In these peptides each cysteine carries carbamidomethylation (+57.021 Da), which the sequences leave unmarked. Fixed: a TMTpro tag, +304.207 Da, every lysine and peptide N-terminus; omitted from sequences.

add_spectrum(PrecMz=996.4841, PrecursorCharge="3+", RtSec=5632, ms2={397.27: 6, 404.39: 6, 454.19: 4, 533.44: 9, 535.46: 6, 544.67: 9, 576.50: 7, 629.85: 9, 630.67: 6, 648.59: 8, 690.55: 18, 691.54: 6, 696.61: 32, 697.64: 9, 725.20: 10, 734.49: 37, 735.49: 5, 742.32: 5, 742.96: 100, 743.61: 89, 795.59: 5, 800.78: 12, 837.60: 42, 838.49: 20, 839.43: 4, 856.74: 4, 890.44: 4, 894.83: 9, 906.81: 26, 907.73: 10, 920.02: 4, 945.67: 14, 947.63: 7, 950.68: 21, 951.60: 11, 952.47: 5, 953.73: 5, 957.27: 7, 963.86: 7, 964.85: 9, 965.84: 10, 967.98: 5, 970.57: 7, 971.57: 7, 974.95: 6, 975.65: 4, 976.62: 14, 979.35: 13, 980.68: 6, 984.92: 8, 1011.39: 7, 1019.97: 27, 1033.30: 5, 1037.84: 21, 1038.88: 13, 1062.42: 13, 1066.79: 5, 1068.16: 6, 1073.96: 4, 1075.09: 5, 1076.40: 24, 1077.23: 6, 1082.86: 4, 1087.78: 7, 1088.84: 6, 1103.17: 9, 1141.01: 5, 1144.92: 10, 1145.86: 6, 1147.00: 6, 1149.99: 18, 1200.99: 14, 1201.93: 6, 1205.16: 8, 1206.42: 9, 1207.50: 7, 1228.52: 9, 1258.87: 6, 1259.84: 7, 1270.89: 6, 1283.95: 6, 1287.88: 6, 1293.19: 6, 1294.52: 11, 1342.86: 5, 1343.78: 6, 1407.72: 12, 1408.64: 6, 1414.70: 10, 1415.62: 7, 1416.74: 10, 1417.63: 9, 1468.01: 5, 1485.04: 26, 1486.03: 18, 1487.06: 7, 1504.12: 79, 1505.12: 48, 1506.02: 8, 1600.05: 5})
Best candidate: VEYPIMYSTDPENGHIFNCIQR
Reliability: firm, 99%
Other possibilities: none
PTMs: only the fixed ones; Precursor mass error: +0.9 ppm; Matched intensity: 56%; Taxon: Homo sapiens; Measured neutral mass: 2986.430 Da; Order not shown by the fragments: P4-I5, P11-E12, C19-R22
Ions assigned:
742.96,y(12)++
1504.12,b(10)
1505.12,b(10) 13C
837.60,y(6)
696.61,b(3)
1019.97,b(15)++
1485.04,y(12)
906.81,b(5)
1076.40,b(16)++
1037.84,b(6)
950.68,y(7)
838.49,y(6) 13C
690.55,y(5)
1149.99,b(17)++
1486.03,y(12) 13C
1200.99,b(7)
1038.88,b(6) 13C
800.78,y(13)++
951.60,y(7) 13C
907.73,b(5) 13C
1144.92,y(9)
533.44,b(2)
697.64,b(3) 13C
544.67,y(8)++
894.83,y(15)++
1228.52,y(20)++
1087.78,y(8)
576.50,y(4)
1147.00,y(19)++
1201.93,b(7) 13C
691.54,y(5) 13C
404.39,b(1)
1088.84,y(8) 13C
1287.88,b(8)
1145.86,y(9) 13C
1258.87,y(10)
1600.05,y(13)

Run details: The sample was obtained from Homo sapiens. The sample: strain: Ramos; material: cells. The enzyme used for digestion was trypsin. Fragmentation was done with CID. The fragment scans are low resolution (about ±0.5 m/z).